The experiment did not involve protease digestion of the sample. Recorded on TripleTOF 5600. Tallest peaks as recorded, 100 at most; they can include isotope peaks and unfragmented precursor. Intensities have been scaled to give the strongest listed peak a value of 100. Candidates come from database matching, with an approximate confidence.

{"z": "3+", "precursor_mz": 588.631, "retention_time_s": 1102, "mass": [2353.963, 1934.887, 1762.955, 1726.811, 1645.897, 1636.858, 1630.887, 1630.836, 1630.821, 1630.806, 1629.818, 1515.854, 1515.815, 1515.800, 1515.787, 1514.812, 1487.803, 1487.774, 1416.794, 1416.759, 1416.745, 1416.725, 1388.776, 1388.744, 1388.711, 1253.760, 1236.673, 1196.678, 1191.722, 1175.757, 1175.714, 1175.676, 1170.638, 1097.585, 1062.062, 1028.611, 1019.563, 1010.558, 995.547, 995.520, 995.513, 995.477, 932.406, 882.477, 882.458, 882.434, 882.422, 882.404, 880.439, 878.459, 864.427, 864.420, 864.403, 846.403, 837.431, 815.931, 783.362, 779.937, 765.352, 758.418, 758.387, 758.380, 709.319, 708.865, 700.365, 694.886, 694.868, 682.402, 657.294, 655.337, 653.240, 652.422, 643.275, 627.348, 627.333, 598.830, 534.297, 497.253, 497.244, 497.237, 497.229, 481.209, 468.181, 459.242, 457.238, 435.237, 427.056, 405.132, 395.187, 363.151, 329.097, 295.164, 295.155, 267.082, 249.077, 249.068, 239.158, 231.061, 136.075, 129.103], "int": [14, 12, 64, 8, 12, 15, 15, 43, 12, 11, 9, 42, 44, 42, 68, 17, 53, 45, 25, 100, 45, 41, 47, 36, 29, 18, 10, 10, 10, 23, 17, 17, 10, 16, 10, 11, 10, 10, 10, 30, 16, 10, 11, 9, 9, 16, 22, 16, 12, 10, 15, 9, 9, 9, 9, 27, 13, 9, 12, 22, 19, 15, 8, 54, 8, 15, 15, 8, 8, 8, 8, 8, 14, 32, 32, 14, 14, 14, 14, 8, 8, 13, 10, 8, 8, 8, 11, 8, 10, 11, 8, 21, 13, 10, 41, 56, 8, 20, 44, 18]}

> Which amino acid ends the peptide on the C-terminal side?
Aspartate, symbol D.

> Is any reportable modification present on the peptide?
No, there is none to report.

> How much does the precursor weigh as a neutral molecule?
By the relation M = (m/z − 1.00728) × 3, M is 1762.871 Da.

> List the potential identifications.
PGRGEPRFISVGYVDD
Certainty: 0.99
Alternatives: none found

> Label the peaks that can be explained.
249.068 → y2 +DD
497.244 → b5
1010.558 → b9
1097.585 → b10 +S
1196.678 → b11 +V
598.830 → b11²⁺
627.348 → b12²⁺ +G
1416.745 → b13 +Y
708.865 → b13²⁺
1515.800 → b14 +V
758.418 → b14²⁺
1630.836 → b15 +D
815.931 → b15²⁺
231.061 → y2-H2O
880.439 → b8-NH3
1236.673 → b12-NH3
700.365 → b13-NH3²⁺
1388.744 → a13
1487.803 → a14
882.434 → precursor²⁺
136.075 → imm Y